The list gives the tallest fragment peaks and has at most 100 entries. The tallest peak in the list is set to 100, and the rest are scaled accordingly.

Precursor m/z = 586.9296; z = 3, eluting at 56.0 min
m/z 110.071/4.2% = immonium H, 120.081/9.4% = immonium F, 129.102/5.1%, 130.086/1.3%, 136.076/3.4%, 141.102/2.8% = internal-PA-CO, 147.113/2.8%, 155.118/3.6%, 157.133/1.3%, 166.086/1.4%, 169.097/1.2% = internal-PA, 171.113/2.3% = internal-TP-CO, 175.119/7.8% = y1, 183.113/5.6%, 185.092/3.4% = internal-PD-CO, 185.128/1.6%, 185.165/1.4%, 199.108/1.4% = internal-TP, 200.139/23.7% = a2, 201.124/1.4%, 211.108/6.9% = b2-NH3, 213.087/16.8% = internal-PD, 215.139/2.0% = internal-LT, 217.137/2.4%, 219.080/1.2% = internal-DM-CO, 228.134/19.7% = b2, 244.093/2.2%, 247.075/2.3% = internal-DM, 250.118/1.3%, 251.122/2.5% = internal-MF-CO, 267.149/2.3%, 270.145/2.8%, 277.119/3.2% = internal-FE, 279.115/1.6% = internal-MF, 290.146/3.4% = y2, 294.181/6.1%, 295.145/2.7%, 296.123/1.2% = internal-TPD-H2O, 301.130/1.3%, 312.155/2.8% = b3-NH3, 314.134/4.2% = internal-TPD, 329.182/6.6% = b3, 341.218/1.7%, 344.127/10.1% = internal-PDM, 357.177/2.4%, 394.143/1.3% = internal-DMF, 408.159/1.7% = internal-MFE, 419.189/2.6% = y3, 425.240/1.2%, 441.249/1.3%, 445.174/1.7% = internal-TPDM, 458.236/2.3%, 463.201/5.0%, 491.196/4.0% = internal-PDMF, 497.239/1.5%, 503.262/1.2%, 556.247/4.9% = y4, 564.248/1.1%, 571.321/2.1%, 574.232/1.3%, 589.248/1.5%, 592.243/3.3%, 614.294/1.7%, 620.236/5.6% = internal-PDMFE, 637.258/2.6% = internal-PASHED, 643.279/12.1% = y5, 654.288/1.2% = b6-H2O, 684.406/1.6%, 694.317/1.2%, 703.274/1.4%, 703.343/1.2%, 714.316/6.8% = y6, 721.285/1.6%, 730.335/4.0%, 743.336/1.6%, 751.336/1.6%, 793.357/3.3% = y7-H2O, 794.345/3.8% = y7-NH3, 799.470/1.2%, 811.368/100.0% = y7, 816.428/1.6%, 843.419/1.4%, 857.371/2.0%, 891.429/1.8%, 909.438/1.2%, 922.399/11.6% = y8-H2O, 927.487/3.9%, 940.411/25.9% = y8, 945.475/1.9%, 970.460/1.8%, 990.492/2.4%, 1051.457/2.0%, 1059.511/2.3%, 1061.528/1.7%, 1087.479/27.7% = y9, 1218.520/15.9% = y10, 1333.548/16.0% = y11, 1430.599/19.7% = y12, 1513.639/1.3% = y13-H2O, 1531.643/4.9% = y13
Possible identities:
  NLTPDMFEPASHEDR, 99%
Theoretical neutral mass: 1757.7679 Da | Explained intensity: 78% | Measured neutral mass: 1757.767 Da | Residues the ladder does not order: N1-L2

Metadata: Proteins were digested with trypsin. Spectra were acquired on Orbitrap Exploris 480.